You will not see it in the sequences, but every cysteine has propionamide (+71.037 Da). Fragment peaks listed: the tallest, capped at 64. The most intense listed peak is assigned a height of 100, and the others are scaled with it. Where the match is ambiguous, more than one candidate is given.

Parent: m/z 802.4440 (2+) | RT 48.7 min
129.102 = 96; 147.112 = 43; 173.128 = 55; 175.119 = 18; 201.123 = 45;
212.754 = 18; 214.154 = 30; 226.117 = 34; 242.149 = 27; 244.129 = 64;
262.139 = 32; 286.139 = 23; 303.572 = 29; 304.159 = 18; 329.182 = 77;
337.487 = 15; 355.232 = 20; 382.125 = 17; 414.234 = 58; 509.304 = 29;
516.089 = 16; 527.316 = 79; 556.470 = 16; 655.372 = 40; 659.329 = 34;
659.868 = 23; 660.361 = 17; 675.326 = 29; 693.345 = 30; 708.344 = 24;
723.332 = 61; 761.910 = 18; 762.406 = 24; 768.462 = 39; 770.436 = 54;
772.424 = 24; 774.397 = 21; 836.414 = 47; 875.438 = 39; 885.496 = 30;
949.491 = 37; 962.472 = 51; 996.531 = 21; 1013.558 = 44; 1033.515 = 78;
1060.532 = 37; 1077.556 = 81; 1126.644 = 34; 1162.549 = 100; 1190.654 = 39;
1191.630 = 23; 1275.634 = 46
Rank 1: VADKIQLISNM(ox)LDK
P(correct): 90%
Modifications: oxidation on M11
Chemical formula: C69H122N18O23S
Calculated mass: 1602.8651 Da
Source protein: Phosphoglycerate kinase 1 (PGK1, Q3T0P6)
Order not shown by the fragments: V1-D3, S9-L12
Fragment matches: 129.102 (y(1)-H2O+), 147.112 (y(1)+), 244.129 (y(2)-H2O+), 262.139 (y(2)+), 286.139 (b(3)+), 355.232 (internal-IQL), 414.234 (b(4)+), 509.304 (b(5)-H2O+), 527.316 (b(5)+), 655.372 (b(6)+), 659.329 (y(6)-CH4SO+), 659.868 (y(11)++), 723.332 (y(6)+), 768.462 (b(7)+), 770.436 (prec-CH4SO++), 836.414 (y(7)+), 885.496 (y(8)-CH4SO+), 949.491 (y(8)+), 1013.558 (y(9)-CH4SO+), 1060.532 (y(9)-NH3+), 1077.556 (y(9)+), 1126.644 (y(10)-CH4SO+)
Apparently also in the isolation window: TVQIEASTVEIEER [z=2] - 175.119 (y(1)+), 201.123 (b(2)+), 304.159 (y(2)+), 329.182 (b(3)+), 675.326 (y(5)+), 774.397 (y(6)+), 875.438 (y(7)+), 962.472 (y(8)+), 1033.515 (y(9)+), 1162.549 (y(10)+), 1275.634 (y(11)+)

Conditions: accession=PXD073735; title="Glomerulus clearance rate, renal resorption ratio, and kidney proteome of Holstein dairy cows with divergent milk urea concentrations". Sample from Bos taurus. Conditions of this sample: strain: German Holstein; material: kidney cortex and medulla; medium: total mixed ration, 15% crude protein. Proteins were subjected to digestion with trypsin. Instrument = Q Exactive HF.